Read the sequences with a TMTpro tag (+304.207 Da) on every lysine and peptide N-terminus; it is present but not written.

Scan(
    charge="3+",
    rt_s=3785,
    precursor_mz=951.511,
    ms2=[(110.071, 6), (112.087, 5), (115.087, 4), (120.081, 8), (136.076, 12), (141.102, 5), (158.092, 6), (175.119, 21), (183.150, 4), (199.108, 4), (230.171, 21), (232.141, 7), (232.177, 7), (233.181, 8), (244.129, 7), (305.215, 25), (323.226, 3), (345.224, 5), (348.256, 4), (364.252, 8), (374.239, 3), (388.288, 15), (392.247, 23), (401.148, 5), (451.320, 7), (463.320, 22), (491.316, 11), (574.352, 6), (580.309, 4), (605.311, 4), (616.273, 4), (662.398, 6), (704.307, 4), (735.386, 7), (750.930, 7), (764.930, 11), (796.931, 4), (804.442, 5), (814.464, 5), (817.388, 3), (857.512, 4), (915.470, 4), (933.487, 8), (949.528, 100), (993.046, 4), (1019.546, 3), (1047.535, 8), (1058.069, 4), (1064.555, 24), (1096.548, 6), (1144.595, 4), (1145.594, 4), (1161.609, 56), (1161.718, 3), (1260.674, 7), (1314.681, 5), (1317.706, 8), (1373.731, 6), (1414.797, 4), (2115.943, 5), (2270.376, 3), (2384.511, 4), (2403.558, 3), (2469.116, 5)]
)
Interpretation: SVM(+15.99)TEEYKVPDGMVGFIIGR, confident
Modifications: oxidation on M3
Molecular formula: C115[13C]14H208N26[15N]4O37S2
Matched intensity: 65%
Cleavages seen: 11 of 19
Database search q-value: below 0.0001
Precursor neutral mass: 2851.511 Da
Residues whose order the peaks leave open: M3-E5, E6-K8, G12-V14, G15-I17
Peaks accounted for:
  112.087 R-NH3 immonium
  120.081 F immonium
  136.076 Y immonium
  158.092 y1-NH3
  175.119 y1
  232.141 y2
  305.215 tag ion
  345.224 y3
  364.252 a1
  392.247 b1
  401.148 internal PDGM
  463.320 a2
  491.316 b2
  574.352 b3-CH4SO
  662.398 y6
  796.931 b8^2
  804.442 b5-CH4SO
  933.487 b6-CH4SO
  949.528 y9
  993.046 y15^2
  1047.535 y10-NH3
  1064.555 y10
  1096.548 b7-CH4SO
  1161.609 y11
  1260.674 y12

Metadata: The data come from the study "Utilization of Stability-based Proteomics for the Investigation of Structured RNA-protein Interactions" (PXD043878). In terms of species, the sample is from Homo sapiens. Experimental condition: strain: LNCaP; material: nuclear lysate. Digestion protease: trypsin. The spectra come from Orbitrap Exploris 480, and fragmentation was by HCD.